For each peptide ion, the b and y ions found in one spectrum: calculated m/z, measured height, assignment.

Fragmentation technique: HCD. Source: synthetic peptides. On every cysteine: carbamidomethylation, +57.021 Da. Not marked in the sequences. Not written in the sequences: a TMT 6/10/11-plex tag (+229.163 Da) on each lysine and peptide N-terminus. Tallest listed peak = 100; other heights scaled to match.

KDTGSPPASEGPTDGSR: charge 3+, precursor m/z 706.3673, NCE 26
175.119  12 [y1]
262.151  1 [y2]
294.218  4 [b1^2]
316.654  3 [y6^2]
319.172  94 [y3]
351.731  65 [b2^2]
402.255  11 [b3^2]
430.766  14 [b4^2]
434.199  5 [y4]
474.282  77 [b5^2]
522.808  19 [b6^2]
535.247  2 [y5]
537.247  15 [y11^2]
571.335  8 [b7^2]
585.773  100 [y12^2]
587.428  4 [b1]
606.853  29 [b8^2]
629.289  2 [y13^2]
632.300  10 [y6]
650.369  16 [b9^2]
689.321  44 [y7]
702.455  8 [b2]
714.890  38 [b10^2]
743.401  21 [b11^2]
791.927  1 [b12^2]
803.503  3 [b3]
818.364  10 [y8]
842.451  4 [b13^2]
860.524  10 [b4]
899.965  43 [b14^2]
905.396  24 [y9]
947.556  54 [b5]
971.992  9 [b16^2]
976.433  17 [y10]
1073.486  55 [y11]
1170.539  32 [y12]
1212.699  3 [b8]
1257.571  4 [y13]
1299.731  1 [b9]
1314.592  6 [y14]
1415.640  15 [y15]
1428.773  2 [b10]
1485.795  2 [b11]
1530.667  2 [y16]

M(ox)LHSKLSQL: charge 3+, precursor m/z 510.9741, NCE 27
132.102  8 [y1]
260.160  26 [y2]
314.178  55 [b3^2]
347.193  16 [y3]
357.694  18 [b4^2]
377.206  8 [b1]
409.271  8 [y5^2]
460.277  13 [y4]
521.316  18 [y7^2]
536.323  63 [b5^2]
592.865  58 [b6^2]
636.381  100 [b7^2]
700.410  29 [b8^2]
817.534  13 [y5]
904.567  34 [y6]

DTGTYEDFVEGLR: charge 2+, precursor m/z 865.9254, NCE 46
175.119  100 [y1]
288.203  8 [y2]
345.197  52 [b1]
345.224  34 [y3]
446.245  19 [b2]
474.267  8 [y4]
503.266  29 [b3]
573.336  7 [y5]
604.314  54 [b4]
720.404  48 [y6]
767.377  24 [b5]
835.431  8 [y7]
896.420  14 [b6]
964.473  2 [y8]
1011.447  68 [b7]
1127.537  2 [y9]
1158.515  5 [b8]
1285.606  1 [y11]
1386.654  3 [y12]

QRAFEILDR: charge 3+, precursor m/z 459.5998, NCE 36
120.081  34 [immonium F]
175.119  100 [y1]
257.669  21 [b2^2]
290.146  10 [y2]
293.187  2 [b3^2]
358.229  12 [b1]
366.721  8 [b4^2]
403.230  31 [y3]
431.243  71 [b5^2]
487.785  32 [b6^2]
510.285  3 [y8^2]
516.314  41 [y4]
544.327  17 [b7^2]
601.840  61 [b8^2]
645.357  27 [y5]
792.425  16 [y6]
861.478  11 [b5]
863.462  15 [y7]
974.562  7 [b6]

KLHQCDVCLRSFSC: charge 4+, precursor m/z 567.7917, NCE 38
179.048  92 [y1]
266.081  23 [y2]
279.862  5 [b3^3]
294.218  16 [b1^2]
322.548  17 [b4^3]
350.760  30 [b2^2]
375.892  7 [b5^3]
414.234  59 [b6^3]
419.289  100 [b3^2]
447.257  2 [b7^3]
483.318  38 [b4^2]
500.600  3 [b8^3]
563.334  9 [b5^2]
587.428  8 [b1]
590.329  20 [b10^3]
619.339  11 [b11^3]
620.847  80 [b6^2]
656.282  8 [y5]
668.362  10 [b12^3]
670.381  13 [b7^2]
697.373  9 [b13^3]
700.512  5 [b2]
750.397  6 [b8^2]
769.366  18 [y6]
806.939  3 [b9^2]
837.571  2 [b3]
929.397  29 [y7]
1028.465  6 [y8]
1143.492  4 [y9]
1303.523  2 [y10]